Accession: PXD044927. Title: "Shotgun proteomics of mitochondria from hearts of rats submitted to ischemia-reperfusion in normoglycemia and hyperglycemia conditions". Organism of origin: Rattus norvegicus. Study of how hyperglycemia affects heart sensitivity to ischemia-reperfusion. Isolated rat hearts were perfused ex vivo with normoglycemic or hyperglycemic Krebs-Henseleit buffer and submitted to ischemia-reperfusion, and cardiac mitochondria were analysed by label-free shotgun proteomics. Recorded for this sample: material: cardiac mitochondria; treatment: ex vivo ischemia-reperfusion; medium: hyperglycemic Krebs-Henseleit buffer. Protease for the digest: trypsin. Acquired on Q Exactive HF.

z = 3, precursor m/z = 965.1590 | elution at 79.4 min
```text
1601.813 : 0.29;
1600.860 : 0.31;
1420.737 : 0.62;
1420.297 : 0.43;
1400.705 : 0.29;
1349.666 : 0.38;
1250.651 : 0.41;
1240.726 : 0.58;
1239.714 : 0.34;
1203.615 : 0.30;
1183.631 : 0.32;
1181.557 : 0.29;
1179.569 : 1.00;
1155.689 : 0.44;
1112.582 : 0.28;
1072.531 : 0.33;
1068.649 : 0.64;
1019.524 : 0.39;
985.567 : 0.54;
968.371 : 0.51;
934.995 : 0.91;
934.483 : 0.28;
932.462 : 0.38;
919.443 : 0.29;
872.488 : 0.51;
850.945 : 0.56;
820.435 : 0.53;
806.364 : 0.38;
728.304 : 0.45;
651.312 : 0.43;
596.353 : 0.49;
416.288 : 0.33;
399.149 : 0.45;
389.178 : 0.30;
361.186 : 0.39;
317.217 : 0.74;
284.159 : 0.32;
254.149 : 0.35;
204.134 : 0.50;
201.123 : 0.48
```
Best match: VPSGFYVGSYVHGEMQSPSLQNLVLGK, fairly confident
Modified residues: none; Monoisotopic mass: 2892.4480 Da; Explained intensity: 24%; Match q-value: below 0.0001; Organism: Rattus norvegicus; Residues whose order the peaks leave open: V1-S3, G4-F5, G8-H12, G13-Q16, P18-L23, G26-K27
Peaks accounted for: y2 204.134 | b3 284.159 | y3 317.217 | y4 416.288 | b6 651.312 | y10 1068.649 | y20^2 1072.531 | y11 1155.689 | y22^2 1203.615 | y15 1600.860